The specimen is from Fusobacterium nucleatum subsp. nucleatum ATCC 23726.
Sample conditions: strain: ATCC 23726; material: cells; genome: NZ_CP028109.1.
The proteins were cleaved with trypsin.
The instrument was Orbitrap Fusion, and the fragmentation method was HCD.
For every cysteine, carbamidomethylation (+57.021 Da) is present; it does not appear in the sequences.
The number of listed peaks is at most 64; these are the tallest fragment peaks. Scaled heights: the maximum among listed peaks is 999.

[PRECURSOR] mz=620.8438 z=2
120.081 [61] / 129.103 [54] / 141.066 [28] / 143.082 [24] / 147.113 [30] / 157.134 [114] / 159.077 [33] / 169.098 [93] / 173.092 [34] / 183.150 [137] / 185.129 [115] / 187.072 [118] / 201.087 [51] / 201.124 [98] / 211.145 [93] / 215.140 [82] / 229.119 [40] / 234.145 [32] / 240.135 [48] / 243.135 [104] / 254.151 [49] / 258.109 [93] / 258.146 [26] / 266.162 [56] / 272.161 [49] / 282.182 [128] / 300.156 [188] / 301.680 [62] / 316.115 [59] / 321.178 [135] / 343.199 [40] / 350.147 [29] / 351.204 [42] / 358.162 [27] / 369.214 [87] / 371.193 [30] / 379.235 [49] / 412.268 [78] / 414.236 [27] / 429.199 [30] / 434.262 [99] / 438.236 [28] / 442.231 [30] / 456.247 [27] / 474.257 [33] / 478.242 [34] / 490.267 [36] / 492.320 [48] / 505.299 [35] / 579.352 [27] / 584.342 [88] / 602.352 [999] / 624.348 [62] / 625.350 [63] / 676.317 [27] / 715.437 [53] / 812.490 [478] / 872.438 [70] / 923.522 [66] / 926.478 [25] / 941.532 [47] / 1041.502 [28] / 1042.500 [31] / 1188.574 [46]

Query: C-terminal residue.
Lysine (K)

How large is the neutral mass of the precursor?
Multiplying (m/z − 1.00728) by 2 gives a neutral mass of 1239.673 Da.

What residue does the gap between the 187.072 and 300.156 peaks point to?
Observed 113.084, residue mass 113.084, matched to leucine or isoleucine (L/I).

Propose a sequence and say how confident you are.
ADIEPIPALSSK
Match confidence: almost certain
Close rivals: nothing close

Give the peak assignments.
602.35 y6; 812.49 y8; 300.16 b3; 183.15 internal PI-CO; 321.18 y3; 282.18 internal IPA; 187.07 b2; 185.13 internal AL; 157.13 internal AL-CO; 243.14 internal IE; 434.26 y4; 201.12 internal LS; 211.15 internal PI; 169.10 internal PA; 584.34 y6-H2O; 369.21 internal PALS; 215.14 internal IE-CO; 923.52 y9-H2O; 301.68 y6^2; 129.10 y1-H2O; 715.44 y7; 379.24 internal PIPA; 272.16 a3; 492.32 internal PIPAL; 941.53 y9; 229.12 internal DI; 505.30 y5; 159.08 a2; 234.15 y2; 147.11 y1; 429.20 b4; 579.35 internal PIPALS; 456.25 internal PALSS; 358.16 internal DIE

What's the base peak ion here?
It is y6 at m/z 602.352: the last 6 residues (PALSSK), charge 1+.

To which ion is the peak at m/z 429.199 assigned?
m/z 429.199, ion b4, the first 4 residues (ADIE), charge 1+.

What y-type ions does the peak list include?
y1, y2, y3, y4, y5, y6, y7, y8 and y9.

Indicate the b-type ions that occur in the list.
b2, b3 and b4.